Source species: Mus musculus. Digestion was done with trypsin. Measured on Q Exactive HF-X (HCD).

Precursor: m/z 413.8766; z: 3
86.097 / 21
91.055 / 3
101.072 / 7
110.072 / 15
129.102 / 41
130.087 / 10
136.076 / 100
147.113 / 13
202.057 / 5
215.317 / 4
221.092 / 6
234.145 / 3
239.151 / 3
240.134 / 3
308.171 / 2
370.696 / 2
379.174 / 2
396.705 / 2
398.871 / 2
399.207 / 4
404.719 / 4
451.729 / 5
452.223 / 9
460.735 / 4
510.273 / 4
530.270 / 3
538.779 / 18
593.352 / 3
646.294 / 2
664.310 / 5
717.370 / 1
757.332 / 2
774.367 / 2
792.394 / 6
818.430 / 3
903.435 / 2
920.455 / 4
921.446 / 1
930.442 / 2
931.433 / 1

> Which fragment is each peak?
immonium Q 101.072; y1-H2O 129.102; y1-NH3 130.087; immonium Y 136.076; y1 147.113; b2 221.092; y6++ 396.705; y7-H2O++ 451.729; y7-NH3++ 452.223; y7++ 460.735; y8++ 510.273; y9-NH3++ 530.270; y9++ 538.779; y5-H2O 646.294; y5 664.310; y7-NH3 903.435; y7 920.455

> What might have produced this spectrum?
YGVQKDRMDK
How sure: 99%

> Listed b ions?
b2.